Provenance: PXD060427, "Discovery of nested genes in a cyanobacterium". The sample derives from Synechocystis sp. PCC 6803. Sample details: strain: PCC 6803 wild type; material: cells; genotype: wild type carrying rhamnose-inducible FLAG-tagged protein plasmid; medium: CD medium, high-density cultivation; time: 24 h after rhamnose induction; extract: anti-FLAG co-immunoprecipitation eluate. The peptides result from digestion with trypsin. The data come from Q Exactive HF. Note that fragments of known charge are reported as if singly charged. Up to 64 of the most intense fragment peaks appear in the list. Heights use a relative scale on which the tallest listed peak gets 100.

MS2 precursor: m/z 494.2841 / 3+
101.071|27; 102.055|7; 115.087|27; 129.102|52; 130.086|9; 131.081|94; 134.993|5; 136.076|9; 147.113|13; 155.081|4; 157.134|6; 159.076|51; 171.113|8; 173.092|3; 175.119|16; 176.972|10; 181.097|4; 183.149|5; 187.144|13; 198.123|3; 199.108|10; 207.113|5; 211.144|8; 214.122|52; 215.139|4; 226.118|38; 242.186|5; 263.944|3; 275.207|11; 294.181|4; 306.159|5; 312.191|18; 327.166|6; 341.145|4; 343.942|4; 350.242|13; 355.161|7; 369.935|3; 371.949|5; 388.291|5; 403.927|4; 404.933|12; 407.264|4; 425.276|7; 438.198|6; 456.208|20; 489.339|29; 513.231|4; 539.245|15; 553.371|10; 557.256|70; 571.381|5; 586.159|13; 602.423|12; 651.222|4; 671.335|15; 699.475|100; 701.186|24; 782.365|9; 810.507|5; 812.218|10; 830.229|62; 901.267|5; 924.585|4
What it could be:
1. TPQETPQPLTLKK | 99%
Chemical formula: C66H113N17O21
Monoisotopic mass: 1479.8297 Da
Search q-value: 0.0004
Source protein: Ribosome maturation factor RimM (rimM, P74035)
Protein positions: 53-65
Species: Synechocystis sp.
Peaks accounted for: 699.475 = y6 | 557.256 = b5 | 129.102 = y1-18 | 489.339 = y4 | 101.071 = imm Q | 456.208 = b4 | 312.191 = internal PLT | 539.245 = b5-18 | 350.242 = y6^2+ | 147.113 = y1 | 602.423 = y5 | 275.207 = y2 | 199.108 = b2 | 553.371 = internal PLTLK | 130.086 = y1-17 | 782.365 = b7 | 171.113 = a2 | 425.276 = internal PLTL | 102.055 = imm E | 355.161 = internal PQE | 438.198 = b4-18 | 327.166 = b3 | 388.291 = y3 | 810.507 = y7-17 | 181.097 = b2-18 | 294.181 = internal PLT-18 | 924.585 = y8